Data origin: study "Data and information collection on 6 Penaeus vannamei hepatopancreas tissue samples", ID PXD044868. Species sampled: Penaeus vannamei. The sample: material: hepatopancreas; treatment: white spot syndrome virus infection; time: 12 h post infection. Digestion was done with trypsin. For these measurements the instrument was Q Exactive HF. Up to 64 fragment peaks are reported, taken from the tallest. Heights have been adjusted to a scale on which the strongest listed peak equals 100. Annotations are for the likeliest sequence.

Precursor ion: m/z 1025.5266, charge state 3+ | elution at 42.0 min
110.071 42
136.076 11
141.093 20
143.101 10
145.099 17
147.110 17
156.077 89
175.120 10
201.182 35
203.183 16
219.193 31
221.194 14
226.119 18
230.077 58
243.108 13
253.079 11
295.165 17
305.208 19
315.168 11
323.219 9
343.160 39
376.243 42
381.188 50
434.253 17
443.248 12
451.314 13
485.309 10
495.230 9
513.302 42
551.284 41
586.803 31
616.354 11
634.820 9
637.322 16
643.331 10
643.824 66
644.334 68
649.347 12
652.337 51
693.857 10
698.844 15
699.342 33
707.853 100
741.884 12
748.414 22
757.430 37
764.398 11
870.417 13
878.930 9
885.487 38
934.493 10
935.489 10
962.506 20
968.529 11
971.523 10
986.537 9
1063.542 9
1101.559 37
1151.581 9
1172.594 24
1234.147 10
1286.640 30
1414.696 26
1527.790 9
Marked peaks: 110.071 immonium H; 156.077 y1; 381.188 y3; 434.253 b1; 495.230 y4; 649.347 b3; 748.414 b4; 934.493 b5; 935.489 b5 isotope; 962.506 b11++; 1063.542 b6; 1151.581 y10; 1234.147 b16++
Proposed sequence: [iTRAQ8plex]-ETNVWEGEQNK[iTRAQ8plex]PEFVALNPQH [high]
Mods: an iTRAQ 8-plex tag on the N-terminus and an iTRAQ 8-plex tag on K11; Monoisotopic mass: 3073.5719 Da; Mass error: -4.5 ppm; Share of listed intensity explained: 20%; Bonds covered: 10 of 20; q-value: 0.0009; Species: Penaeus vannamei; Measured neutral mass: 3073.558 Da; Peptide ends: one end was not made by the enzyme; Order taken from the database: T2-N3, G7-K11, P12-A16, P19-Q20